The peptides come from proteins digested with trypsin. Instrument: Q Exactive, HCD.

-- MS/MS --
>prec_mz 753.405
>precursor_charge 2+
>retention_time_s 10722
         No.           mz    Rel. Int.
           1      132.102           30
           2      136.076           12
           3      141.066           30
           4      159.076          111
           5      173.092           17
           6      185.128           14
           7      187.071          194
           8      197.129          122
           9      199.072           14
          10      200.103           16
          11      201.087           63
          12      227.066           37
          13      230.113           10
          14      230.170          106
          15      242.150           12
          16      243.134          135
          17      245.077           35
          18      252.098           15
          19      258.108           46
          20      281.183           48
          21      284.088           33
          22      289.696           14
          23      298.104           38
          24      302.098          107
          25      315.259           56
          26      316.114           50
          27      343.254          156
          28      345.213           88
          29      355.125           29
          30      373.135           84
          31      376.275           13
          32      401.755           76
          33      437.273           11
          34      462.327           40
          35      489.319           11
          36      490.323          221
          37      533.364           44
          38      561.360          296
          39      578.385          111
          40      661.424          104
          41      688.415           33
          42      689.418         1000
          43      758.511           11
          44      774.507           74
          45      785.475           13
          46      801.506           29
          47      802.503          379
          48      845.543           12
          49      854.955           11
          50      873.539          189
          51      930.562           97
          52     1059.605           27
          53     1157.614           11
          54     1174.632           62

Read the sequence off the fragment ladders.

Precursor m/z 753.405 at 2+ works out to 1504.795 Da neutral mass.

The b series goes from the N-terminus, and its starting value is a proton (1.007):
b1 343.254: +342.247 = L/I with the terminal +229.16
b2 490.323: +147.069 = F
b3 561.360: +71.037 = A
b4 689.418: +128.058 = Q
b5 802.503: +113.085 = L/I
b6 873.539: +71.036 = A
b7 930.562: +57.023 = G
b8 1059.605: +129.043 = E
b9 1174.632: +115.027 = D
Subtract the last b ion from the whole peptide (MH+, less water): 313.16 = a stretch that the mass alone does not identify

Sequence with mass gaps: [TMT6plex]-LFAQLAGED[313.16]. L is written for L/I.

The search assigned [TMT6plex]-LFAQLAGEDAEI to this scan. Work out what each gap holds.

313.16 Da is AEI, whose residues add up to 313.164.
Its calculated mass is 1504.798 Da, and the precursor gives 1504.795.

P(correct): 99%
Annotation:
b4 689.42
b5 802.50
b3 561.36
b2 490.32
int. GE 187.07
b6 873.54
b1 343.25
y2-H2O 243.13
int. GE-CO 159.08
int. GED 302.10
intact tag 230.17
a4 661.42
b7 930.56
int. AGED 373.14
a5 774.51
int. AE 201.09
b9 1174.63
a1 315.26
int. EDA 316.11
int. AGE 258.11
a3 533.36
a2 462.33
int. EDA-H2O 298.10
int. ED-H2O 227.07
int. ED 245.08
int. GED-H2O 284.09
y1 132.10
b8 1059.61
int. AE-CO 173.09
int. AQ 200.10
int. LA 185.13
b5-NH3 785.48
a6 845.54
int. QL 242.15
b9-NH3 1157.61